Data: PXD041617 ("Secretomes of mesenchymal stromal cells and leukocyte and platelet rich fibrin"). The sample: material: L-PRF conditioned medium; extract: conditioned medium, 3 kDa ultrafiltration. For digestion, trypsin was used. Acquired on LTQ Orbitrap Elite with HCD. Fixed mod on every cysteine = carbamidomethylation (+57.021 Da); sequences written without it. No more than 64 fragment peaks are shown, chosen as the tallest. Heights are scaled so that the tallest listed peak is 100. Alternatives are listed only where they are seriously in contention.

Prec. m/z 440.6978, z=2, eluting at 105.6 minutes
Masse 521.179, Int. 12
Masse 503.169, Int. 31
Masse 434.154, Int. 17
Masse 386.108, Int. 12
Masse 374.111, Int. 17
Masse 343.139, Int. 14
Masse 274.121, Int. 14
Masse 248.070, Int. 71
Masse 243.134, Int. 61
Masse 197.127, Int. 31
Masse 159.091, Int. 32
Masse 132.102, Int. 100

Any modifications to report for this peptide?
No, none.

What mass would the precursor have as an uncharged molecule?
The value is 879.381 Da, the product of (m/z − 1.00728) and 2.

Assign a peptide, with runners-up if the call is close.
SCWSVEL
ID confidence: 0.98

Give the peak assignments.
y1 = 132.102; imm(W) = 159.091; y2-H2O = 243.134; b2 = 248.070; internal WS = 274.121; b3 = 434.154; b4-H2O = 503.169; b4 = 521.179

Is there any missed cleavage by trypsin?
It has none.